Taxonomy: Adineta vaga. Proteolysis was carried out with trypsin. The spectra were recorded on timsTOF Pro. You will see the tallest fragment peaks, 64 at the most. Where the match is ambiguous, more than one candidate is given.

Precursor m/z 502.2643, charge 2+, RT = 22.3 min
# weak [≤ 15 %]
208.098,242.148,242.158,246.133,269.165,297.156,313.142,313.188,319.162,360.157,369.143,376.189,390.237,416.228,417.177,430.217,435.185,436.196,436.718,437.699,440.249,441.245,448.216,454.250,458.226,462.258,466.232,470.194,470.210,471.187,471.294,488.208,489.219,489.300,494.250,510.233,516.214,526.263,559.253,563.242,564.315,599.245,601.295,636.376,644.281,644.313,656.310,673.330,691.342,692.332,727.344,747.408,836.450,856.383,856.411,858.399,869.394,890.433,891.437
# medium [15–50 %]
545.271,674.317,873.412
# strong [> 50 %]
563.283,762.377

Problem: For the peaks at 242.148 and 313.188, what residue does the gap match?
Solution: Between the peaks lies a gap of 71.040, matching alanine (A), for which the residue mass is 71.037.

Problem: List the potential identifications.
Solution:
  LQAQPFDGK - 0.99

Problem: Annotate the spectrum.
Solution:
* 319.162 = y3
* 466.232 = y4
* 563.283 = y5
* 691.342 = y6
* 762.377 = y7
* 890.433 = y8
* 242.148 = b2
* 313.188 = b3
* 441.245 = b4
* 448.216 = y4-H2O
* 545.271 = y5-H2O
* 673.330 = y6-H2O
* 674.317 = y6-NH3
* 873.412 = y8-NH3
* 436.718 = y8-H2O^2
* 297.156 = internal AQP
* 360.157 = internal PFD
* 417.177 = internal PFDG

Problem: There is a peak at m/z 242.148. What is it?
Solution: m/z 242.148 = b2; the first 2 residues (LQ), charge 1+.

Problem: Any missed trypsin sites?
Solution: None present.

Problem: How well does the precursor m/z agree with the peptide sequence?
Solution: The expected m/z is 502.2640, making the error +0.6 ppm.